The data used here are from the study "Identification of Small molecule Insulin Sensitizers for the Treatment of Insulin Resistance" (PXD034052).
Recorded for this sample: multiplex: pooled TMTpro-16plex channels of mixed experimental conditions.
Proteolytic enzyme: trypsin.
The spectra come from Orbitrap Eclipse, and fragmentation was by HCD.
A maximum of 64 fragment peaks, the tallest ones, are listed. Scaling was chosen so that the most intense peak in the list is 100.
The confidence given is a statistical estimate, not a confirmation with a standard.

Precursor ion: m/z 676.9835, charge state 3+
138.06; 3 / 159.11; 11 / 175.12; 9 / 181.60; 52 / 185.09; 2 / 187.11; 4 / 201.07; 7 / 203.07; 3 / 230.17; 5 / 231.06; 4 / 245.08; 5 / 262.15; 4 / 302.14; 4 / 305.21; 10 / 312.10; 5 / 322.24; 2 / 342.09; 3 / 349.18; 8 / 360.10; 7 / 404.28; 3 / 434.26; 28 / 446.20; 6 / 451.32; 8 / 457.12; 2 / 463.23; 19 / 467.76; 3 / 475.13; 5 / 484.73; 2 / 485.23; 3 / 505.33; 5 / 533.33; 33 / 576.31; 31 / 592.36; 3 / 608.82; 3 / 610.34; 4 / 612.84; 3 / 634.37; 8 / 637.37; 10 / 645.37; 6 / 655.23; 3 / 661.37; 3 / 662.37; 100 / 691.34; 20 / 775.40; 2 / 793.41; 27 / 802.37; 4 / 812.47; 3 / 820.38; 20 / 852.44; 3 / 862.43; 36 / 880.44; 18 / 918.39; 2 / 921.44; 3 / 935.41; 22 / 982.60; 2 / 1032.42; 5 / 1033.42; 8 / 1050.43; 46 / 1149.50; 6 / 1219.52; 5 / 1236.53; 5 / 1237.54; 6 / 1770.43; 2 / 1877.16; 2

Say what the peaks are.
ion	m/z
int(SV-CO)	159.11
y1	175.12
int(SV)	187.11
int(DD-CO)	203.07
int(DD)	231.06
int(DE)	245.08
y2	262.15
int(SVD)	302.14
cleaved tag	305.21
int(DDE-H2O)	342.09
y3	349.18
int(DDE)	360.10
b1	434.26
y4-NH3	446.20
y4	463.23
int(DDED)	475.13
a2	505.33
b2	533.33
y5	576.31
a3	634.37
b3	662.37
y6	691.34
b4-H2O	775.40
b4	793.41
y7-H2O	802.37
y7	820.38
a5	852.44
b5-H2O	862.43
b5	880.44
y8-NH3	918.39
y8	935.41
y9-H2O	1032.42
y9	1050.43
y10	1149.50
y11	1236.53
y11+i	1237.54

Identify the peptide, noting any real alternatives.
[TMTpro]-EVEMSVDDEDINSSR (0.99)

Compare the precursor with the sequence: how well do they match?
The theoretical value, m/z 676.9832, yields a relative error of +0.4 ppm.

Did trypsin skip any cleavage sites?
No, none.

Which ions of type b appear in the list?
b1, b2, b3, b4 and b5.